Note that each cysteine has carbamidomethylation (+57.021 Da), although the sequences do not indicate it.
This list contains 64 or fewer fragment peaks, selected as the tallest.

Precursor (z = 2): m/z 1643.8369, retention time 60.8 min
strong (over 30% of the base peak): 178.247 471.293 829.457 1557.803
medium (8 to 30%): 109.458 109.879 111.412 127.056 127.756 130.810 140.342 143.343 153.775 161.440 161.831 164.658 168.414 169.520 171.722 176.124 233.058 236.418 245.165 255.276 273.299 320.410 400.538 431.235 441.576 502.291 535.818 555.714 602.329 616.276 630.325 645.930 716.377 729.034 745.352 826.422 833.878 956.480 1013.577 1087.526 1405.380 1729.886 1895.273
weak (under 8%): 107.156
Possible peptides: not identified
Neutral mass: 3285.659 Da

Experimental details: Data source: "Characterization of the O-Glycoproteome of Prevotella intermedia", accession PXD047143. Sampled organism(s): Prevotella intermedia ATCC 25611 = DSM 20706. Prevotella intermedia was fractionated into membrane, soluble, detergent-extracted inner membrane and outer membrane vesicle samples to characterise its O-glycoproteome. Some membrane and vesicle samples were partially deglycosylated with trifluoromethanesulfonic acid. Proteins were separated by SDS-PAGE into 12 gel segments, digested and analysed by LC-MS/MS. Conditions of this sample: strain: ATCC 25611. Protease for the digest: trypsin. Source instrument: Orbitrap Fusion Lumos.